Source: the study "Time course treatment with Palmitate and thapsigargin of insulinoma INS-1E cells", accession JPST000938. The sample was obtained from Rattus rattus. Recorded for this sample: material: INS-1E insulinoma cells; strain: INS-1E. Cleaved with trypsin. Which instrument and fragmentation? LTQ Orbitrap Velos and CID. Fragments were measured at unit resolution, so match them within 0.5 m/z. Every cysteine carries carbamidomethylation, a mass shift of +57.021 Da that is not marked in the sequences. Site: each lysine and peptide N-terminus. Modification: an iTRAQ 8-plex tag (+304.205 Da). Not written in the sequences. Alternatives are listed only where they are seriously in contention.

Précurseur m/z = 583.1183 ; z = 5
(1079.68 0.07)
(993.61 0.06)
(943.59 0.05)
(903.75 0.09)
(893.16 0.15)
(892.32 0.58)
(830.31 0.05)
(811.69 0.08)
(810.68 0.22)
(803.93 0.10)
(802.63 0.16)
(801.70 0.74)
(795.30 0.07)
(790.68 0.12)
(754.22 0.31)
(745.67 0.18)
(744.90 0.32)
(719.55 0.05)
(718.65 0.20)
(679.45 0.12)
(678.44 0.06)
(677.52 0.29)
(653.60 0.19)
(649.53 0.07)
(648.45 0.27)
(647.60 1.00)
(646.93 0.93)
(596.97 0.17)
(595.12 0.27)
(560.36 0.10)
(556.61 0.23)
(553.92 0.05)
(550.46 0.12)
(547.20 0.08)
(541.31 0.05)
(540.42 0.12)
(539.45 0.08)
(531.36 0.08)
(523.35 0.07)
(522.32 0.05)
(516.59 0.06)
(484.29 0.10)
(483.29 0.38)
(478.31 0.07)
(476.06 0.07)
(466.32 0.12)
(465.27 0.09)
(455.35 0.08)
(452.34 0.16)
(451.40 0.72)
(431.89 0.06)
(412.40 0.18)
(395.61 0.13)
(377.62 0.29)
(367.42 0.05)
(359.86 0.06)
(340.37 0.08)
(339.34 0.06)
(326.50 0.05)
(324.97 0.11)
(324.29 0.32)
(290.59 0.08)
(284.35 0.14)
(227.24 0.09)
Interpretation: DGTVLCELINSLYPEGQAPVK [almost certain]
Modifications: only the fixed ones
Elemental formula: C115[13C]14H211N31[15N]2O40S
Calculated monoisotopic mass: 2910.5622 Da
Share of listed intensity explained: 59%
Bonds covered: 12 of 20
Protein match: Transgelin-2 (Tagln2, Q5XFX0)
Position in protein: 58-78
Neutral mass: 2910.555 Da
Order not shown by the fragments: D1-V4, C6-E7, N10-S11, P14-E15, G16-Q17
Matched peaks: {"324.29": "y3++", "359.86": "y4++", "451.40": "y1", "452.34": "y1 13C", "550.46": "y2", "560.36": "b3-H2O", "646.93": "y9++", "647.60": "y3", "648.45": "y3 13C", "677.52": "b4", "678.44": "b4 13C", "718.65": "y4", "719.55": "y4 13C", "744.90": "b11-H2O++", "754.22": "b11++", "790.68": "b5", "801.70": "b12-H2O++", "803.93": "y12++", "810.68": "b12++", "892.32": "b13++", "903.75": "y6", "1079.68": "b7"}